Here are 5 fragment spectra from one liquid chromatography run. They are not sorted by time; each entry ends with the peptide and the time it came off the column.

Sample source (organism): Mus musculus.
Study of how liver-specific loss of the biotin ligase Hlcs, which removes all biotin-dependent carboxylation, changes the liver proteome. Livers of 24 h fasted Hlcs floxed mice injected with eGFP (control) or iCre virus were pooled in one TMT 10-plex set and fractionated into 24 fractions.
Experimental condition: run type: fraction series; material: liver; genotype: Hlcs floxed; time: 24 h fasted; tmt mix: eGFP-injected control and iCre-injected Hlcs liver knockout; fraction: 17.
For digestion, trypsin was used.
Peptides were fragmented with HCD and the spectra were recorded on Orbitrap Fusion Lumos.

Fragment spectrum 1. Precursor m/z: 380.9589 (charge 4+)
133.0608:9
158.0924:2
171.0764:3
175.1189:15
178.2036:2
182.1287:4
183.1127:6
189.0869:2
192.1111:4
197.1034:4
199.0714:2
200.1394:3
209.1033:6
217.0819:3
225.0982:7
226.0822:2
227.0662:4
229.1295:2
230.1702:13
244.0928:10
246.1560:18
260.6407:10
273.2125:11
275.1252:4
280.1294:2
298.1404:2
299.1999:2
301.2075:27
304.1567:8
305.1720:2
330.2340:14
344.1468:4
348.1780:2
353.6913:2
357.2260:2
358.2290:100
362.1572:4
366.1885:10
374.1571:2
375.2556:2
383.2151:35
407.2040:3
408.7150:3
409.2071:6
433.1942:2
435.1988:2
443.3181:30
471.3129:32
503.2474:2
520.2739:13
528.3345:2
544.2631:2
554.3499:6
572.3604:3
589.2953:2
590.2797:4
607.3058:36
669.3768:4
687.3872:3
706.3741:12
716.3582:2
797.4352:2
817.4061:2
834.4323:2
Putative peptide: (+229.16)-AGLTDQVSHHAR
Assignment confidence: 99%
Competing matches: nothing close
Fragment matches: y(1) (175.12) | y(2) (246.16) | y(3) (383.22) | y(3) 2+ (192.11) | y(4) (520.27) | y(4) 2+ (260.64) | y(5) (607.31) | y(5) 2+ (304.16) | y(6) (706.37) | y(6) 2+ (353.69) | y(7) (834.43) | b(1) (301.21) | b(2) (358.23) | b(3) (471.31) | b(4) (572.36) | b(5) (687.39) | y(1)-NH3 (158.09) | y(2)-NH3 (229.13) | y(3)-NH3 (366.19) | y(4)-NH3 (503.25) | y(5)-H2O (589.30) | y(5)-NH3 (590.28) | y(7)-NH3 (817.41) | y(7)-H2O 2+ (408.72) | y(7)-NH3 2+ (409.21) | b(4)-H2O (554.35) | b(5)-H2O (669.38) | b(6)-H2O (797.44) | a(1) (273.21) | a(2) (330.23) | a(3) (443.32) | internal TD-CO (189.09) | internal SH-CO (197.10) | internal TD-H2O (199.07) | internal HA (209.10) | internal TD (217.08) | internal SH (225.10) | internal DQ (244.09) | internal HH (275.13) | internal SHH-H2O (344.15) | internal SHH (362.16) | internal SHHA (433.19) | tag ion (230.17)
tR = 25.7 min

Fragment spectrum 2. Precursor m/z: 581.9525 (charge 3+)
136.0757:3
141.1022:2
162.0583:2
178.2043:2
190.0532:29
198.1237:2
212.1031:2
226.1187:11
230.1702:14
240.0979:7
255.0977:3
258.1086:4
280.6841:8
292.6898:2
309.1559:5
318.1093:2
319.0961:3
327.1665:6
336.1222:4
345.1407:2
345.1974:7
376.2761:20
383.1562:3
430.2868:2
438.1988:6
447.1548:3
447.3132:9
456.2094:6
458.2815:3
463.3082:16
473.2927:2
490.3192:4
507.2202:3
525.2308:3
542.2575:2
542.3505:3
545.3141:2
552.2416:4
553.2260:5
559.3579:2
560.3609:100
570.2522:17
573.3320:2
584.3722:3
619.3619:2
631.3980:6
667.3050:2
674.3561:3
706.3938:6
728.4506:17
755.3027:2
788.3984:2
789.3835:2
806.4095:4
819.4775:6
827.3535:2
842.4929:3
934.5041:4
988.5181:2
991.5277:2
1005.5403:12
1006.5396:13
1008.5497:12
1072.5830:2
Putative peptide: (+42.01)-M(+15.99)EQPQTENPAPSK(+229.16)
Assignment confidence: 99%
Competing matches: nothing close
Fragment matches: y(1) (376.28) | y(2) (463.31) | y(3) (560.36) | y(3) 2+ (280.68) | y(4) (631.40) | y(5) (728.45) | y(6) (842.49) | y(8) (1072.58) | b(1) (190.05) | b(2) (319.10) | b(3) (447.15) | y(3)-H2O (542.35) | b(2)-CH4SO (255.10) | b(3)-CH4SO (383.16) | b(6)-H2O (755.30) | a(1) (162.06) | internal QP-CO (198.12) | internal NP (212.10) | internal QP (226.12) | internal EQ-H2O (240.10) | internal EQ (258.11) | internal PQT-H2O (309.16) | internal PQT (327.17) | internal TEN (345.14) | internal PQTE (456.21) | internal PQTEN (570.25) | internal PQTENP (667.31) | tag ion (230.17)
tR = 29.9 min

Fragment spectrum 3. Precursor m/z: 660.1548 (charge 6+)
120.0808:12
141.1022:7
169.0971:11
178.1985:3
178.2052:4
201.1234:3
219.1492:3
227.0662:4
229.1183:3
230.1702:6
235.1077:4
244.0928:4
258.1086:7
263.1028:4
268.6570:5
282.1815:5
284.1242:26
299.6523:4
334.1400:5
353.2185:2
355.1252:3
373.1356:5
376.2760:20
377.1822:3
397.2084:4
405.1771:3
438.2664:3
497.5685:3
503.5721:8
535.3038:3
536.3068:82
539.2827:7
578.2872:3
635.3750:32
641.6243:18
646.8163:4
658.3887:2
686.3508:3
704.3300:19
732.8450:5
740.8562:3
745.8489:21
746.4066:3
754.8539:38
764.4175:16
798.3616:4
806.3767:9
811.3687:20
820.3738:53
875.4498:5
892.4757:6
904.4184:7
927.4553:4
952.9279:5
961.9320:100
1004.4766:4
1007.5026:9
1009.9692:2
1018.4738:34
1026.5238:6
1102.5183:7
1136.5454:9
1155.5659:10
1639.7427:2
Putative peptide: (+229.16)-AHC(+57.02)LSEVEHDTMPADLPAIAADFVEDQEVC(+57.02)K(+229.16)
Assignment confidence: 99%
Competing matches: nothing close
Fragment matches: y(1) (376.28) | y(2) (536.31) | y(2) 2+ (268.66) | y(3) (635.38) | y(4) (764.42) | y(5) (892.48) | y(6) (1007.50) | y(7) (1136.55) | b(2) (438.27) | b(3) 2+ (299.65) | b(6) (927.46) | b(7) (1026.52) | b(8) (1155.57) | b(8) 2+ (578.29) | b(9) 2+ (646.82) | b(10) 2+ (704.33) | b(11) 2+ (754.85) | b(11) 3+ (503.57) | b(12) (1639.74) | b(12) 2+ (820.37) | b(14) 2+ (904.42) | b(15) 2+ (961.93) | b(15) 3+ (641.62) | b(16) 2+ (1018.47) | b(18) 2+ (1102.52) | y(4)-H2O (746.41) | y(5)-NH3 (875.45) | b(11)-H2O 2+ (745.85) | b(12)-H2O 2+ (811.37) | b(15)-H2O 2+ (952.93) | internal PA-CO (141.10) | internal PA (169.10) | internal LS (201.12) | internal EV (229.12) | internal DF-CO (235.11) | internal DQ (244.09) | internal QE (258.11) | internal DF (263.10) | internal LPA (282.18) | internal PAD (284.12) | internal ADF (334.14) | internal PAIA (353.22) | internal EDQ-H2O (355.13) | internal EDQ (373.14) | internal PADL (397.21) | internal AADF (405.18) | internal PAIAAD (539.28) | imm F (120.08) | tag ion (230.17)
tR = 72.9 min

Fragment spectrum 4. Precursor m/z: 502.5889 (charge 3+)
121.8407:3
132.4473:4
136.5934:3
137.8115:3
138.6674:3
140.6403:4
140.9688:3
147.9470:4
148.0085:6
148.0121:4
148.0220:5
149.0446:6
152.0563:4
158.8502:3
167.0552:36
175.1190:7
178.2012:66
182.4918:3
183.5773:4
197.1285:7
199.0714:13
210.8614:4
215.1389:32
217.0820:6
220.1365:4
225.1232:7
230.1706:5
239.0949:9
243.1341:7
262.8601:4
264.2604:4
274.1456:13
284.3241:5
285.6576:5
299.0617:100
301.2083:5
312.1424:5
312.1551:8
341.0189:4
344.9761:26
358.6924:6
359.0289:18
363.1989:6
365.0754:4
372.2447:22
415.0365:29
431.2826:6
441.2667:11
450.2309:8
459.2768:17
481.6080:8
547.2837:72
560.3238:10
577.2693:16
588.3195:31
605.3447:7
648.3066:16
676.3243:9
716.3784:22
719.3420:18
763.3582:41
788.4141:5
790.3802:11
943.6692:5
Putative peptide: (+229.16)-AASEQAAANSNSR
Assignment confidence: 99%
Competing matches: nothing close
Fragment matches: y(1) (175.12) | y(5) (577.27) | y(6) (648.31) | y(7) (719.34) | y(8) (790.38) | b(1) (301.21) | b(2) (372.24) | b(3) (459.28) | b(4) (588.32) | b(5) (716.38) | b(3)-H2O (441.27) | a(3) (431.28) | a(4) (560.32) | tag ion (230.17)
tR = 12.9 min

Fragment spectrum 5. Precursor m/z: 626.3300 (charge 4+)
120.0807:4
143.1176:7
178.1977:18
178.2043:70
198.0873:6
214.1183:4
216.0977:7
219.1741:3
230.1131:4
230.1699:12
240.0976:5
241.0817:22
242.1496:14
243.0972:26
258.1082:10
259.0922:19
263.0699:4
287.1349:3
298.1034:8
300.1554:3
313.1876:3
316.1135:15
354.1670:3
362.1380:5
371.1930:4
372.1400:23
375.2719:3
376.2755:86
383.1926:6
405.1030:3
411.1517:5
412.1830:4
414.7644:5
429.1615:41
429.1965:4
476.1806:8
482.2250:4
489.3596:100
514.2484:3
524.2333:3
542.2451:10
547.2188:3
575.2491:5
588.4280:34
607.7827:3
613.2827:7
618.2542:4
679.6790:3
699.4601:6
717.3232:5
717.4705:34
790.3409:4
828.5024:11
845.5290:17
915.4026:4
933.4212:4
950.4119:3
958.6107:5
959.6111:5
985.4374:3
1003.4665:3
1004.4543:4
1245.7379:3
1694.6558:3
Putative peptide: (+42.01)-AEEGIAAGGVM(+15.99)DVNTALQEVLK(+229.16)
Assignment confidence: 99%
Competing matches: nothing close
Fragment matches: y(1) (376.28) | y(2) (489.36) | y(3) (588.43) | y(4) (717.47) | y(5) (845.53) | y(6) (958.61) | b(2) (243.10) | b(3) (372.14) | b(4) (429.16) | b(5) (542.25) | b(6) (613.28) | y(4)-H2O (699.46) | y(5)-NH3 (828.50) | b(4)-H2O (411.15) | b(5)-H2O (524.23) | a(5) (514.25) | internal NT-H2O (198.09) | internal VN (214.12) | internal NT (216.10) | internal QE-CO (230.11) | internal QE-H2O (240.10) | internal EE-H2O (241.08) | internal LQ (242.15) | internal QE (258.11) | internal EE (259.09) | internal M(+15.99)D (263.07) | internal NTA (287.13) | internal EEG-H2O (298.10) | internal EGI (300.16) | internal ALQ (313.19) | internal EEG (316.11) | internal VM(+15.99)D (362.14) | internal LQE (371.19) | internal EEGI (429.20) | internal M(+15.99)DVN (476.18) | tag ion (230.17) | y(6) iso1 (959.61)
tR = 79.4 min